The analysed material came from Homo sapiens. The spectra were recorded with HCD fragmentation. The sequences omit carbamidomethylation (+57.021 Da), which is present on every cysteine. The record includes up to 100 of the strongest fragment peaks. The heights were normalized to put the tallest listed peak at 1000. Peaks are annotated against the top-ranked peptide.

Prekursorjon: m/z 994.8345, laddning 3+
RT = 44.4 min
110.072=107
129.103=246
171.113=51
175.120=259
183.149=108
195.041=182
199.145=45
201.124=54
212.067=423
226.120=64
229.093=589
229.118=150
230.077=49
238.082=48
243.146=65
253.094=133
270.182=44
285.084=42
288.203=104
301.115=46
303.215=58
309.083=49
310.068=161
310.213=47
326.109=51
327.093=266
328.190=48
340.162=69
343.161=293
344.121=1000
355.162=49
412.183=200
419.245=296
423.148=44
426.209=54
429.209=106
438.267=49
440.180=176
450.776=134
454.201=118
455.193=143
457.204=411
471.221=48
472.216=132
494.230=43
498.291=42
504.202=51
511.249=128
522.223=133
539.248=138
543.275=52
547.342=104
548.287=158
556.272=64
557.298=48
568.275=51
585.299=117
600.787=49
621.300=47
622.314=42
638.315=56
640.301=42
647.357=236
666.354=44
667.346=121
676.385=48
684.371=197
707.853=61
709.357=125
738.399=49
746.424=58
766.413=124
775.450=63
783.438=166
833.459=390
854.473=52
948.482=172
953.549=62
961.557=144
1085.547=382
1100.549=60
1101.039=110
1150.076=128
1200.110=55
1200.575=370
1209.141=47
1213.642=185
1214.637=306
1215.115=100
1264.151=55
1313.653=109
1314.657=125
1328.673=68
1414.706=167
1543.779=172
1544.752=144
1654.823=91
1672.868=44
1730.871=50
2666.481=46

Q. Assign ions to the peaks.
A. y_1 175.120 | y_2 288.203 | y_3 419.245 | y_4 548.287 | y_5 647.357 | y_6 746.424 | y_7 833.459 | y_8 948.482 | y_9 1085.547 | y_9^2 543.275 | y_10 1200.575 | y_10^2 600.787 | y_11 1313.653 | y_12 1414.706 | y_12^2 707.853 | y_20^2 1100.549 | y_21^2 1150.076 | b_2 243.146 | b_4 472.216 | b_5 585.299 | b_6 684.371 | b_7 783.438 | b_8 854.473 | b_9 953.549 | b_2-NH3 226.120 | b_3-NH3 340.162 | b_4-H2O 454.201 | b_4-NH3 455.193 | b_5-NH3 568.275 | b_6-H2O 666.354 | b_6-NH3 667.346 | b_7-NH3 766.413 | internal-VVA 270.182 | internal-NGE 301.115 | internal-DLV 328.190 | internal-NDL 343.161 | internal-NND 344.121 | internal-NNDL 457.204 | immonium H 110.072 | y_11+i 1314.657

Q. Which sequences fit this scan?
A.
* KNNDLVVAVNGESVETLDHDSVVEMIR | 99%

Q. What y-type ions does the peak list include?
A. y1, y2, y3, y4, y5, y6, y7, y8, y9, y10, y11, y12, y20 and y21.

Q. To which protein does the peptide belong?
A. Na(+)/H(+) exchange regulatory cofactor NHE-RF3 (PDZK1, Q5T2W1), residues 283 to 309 (shared; other genes: 1).

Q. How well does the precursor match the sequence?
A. Computed m/z 994.8327, giving +1.8 ppm error.

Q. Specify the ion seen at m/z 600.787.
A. The identity of the m/z 600.787 peak is y_10^2: the last 10 residues (DHDSVVEMIR), charge 2+.